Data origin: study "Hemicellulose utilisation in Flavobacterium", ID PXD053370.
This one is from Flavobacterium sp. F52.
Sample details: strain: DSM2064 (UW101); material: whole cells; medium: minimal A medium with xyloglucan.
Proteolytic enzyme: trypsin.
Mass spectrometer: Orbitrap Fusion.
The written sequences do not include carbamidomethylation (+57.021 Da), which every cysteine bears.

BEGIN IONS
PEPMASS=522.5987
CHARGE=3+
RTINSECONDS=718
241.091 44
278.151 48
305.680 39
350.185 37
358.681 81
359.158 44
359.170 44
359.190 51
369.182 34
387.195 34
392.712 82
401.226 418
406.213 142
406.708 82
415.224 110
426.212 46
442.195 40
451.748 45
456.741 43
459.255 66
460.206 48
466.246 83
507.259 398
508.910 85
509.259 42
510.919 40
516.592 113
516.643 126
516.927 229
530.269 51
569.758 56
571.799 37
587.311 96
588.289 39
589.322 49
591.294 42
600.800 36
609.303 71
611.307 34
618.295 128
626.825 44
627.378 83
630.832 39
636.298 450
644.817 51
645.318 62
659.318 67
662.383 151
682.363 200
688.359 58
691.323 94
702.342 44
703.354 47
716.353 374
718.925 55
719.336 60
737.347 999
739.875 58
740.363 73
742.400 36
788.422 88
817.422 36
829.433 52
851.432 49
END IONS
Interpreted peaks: y2 at 278.151, y4 at 406.213, y5 at 507.259, y6 at 636.298, y7 at 737.347, y7++ at 369.182, y12++ at 682.363, y13++ at 739.875, b4 at 459.255, b5 at 587.311, b6 at 716.353, b6++ at 358.681, b7 at 829.433, b7++ at 415.224, b9++ at 530.269, b11++ at 609.303, b12++ at 644.817, y6-H2O at 618.295, y7-H2O at 719.336, b7-NH3++ at 406.708, b8-H2O++ at 456.741, a6 at 688.359, precursor-H2O+++ at 516.592, precursor-NH3+++ at 516.927, b12++ isotope at 645.318
Proposed peptide: SDKKQEITETGAMK
Certainty: 99%
PTMs: none
Chemical formula: C64H112N18O25S
Theoretical neutral mass: 1564.7767 Da
Cleavages seen: 11 of 13
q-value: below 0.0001
Order taken from the database: M13-K14